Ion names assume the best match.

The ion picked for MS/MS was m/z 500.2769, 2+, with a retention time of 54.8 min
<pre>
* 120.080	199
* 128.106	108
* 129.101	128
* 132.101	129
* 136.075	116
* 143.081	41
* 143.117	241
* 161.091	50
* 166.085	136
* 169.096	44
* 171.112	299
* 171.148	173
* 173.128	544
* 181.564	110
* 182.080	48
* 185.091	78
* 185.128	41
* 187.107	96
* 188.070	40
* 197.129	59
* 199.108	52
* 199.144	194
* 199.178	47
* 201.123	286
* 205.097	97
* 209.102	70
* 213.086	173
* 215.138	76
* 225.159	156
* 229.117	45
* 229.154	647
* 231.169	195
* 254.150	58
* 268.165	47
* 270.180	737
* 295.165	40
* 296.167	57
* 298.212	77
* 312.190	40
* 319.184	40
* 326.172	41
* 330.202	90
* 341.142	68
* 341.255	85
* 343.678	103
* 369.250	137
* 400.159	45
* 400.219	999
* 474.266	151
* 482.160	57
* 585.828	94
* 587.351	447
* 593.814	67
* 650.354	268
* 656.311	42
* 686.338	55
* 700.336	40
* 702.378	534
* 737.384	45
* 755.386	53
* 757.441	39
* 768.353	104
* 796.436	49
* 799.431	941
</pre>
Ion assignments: 132.10 is y1 +L, 474.27 is y4 +ARD, 587.35 is y5 +L, 702.38 is y6 +D, 799.43 is y7 +P, 400.22 is y7(2+), 201.12 is b2 +VT, 229.12 is y2-H2O, 173.13 is a2, 270.18 is a3, 171.11 is int(TP-CO), 185.09 is int(PD-CO), 185.13 is int(LA), 199.11 is int(TP), 213.09 is int(PD), 326.17 is int(PDL)
Rank 1: VTPDLARDL [confident]
Chemical formula: C43H74N12O15 | Mass error: -0.4 ppm | Share of listed intensity explained: 53% | Backbone bonds with an ion: 5 of 8 | Protein: AP-3 complex subunit delta-1 (AP3D1, O14617) | Protein's organism: Homo sapiens

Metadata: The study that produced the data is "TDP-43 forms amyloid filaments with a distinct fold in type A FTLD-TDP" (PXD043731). Sample species: Homo sapiens. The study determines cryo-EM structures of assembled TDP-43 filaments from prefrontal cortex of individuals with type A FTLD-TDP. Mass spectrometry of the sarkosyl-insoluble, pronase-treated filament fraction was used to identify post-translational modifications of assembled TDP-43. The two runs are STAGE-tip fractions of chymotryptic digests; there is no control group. The digest was prepared with chymotrypsin. The fragmentation method was HCD, and the measurements were made on Orbitrap Eclipse.